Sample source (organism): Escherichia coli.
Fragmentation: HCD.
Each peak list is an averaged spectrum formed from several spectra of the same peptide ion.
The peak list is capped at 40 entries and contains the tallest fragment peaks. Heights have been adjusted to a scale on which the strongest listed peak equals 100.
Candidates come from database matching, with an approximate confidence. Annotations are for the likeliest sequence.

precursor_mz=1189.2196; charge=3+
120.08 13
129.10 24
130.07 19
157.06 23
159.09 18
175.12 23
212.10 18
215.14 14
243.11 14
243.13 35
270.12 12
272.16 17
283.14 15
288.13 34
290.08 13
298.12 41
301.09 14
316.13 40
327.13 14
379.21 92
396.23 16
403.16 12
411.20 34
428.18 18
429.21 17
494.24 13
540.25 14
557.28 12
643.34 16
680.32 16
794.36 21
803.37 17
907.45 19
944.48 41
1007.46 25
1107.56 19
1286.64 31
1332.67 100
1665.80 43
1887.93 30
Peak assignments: 175.12 y1, 379.21 y3, 494.24 y4, 680.32 y5, 794.36 y6, 907.45 y7, 1107.56 y9, 1332.67 y11, 1887.93 y16, 944.48 y16(2+), 316.13 b2, 429.21 b3, 298.12 b2-18, 411.20 b3-18, 540.25 b4-18, 288.13 a2, 215.14 internal LE-28, 243.11 internal NQ, 243.13 internal LE, 290.08 internal EC(+57.02), 327.13 internal PDN, 403.16 internal LEC(+57.02), 428.18 internal PDNT, 120.08 F immonium, 159.09 W immonium
Suggested sequence: EWLEC(+57.02)SAGQFNQIDPDNTKPQSLINWDGFR, probability 90%
PTMs: carbamidomethylation on C5 | Chemical formula: C157H229N43O51S | Theoretical neutral mass: 3564.6368 Da | Stretches of unproven order: E1-W2, E4-D14, P15-K19, P20-Q21, S22-L23, G28-F29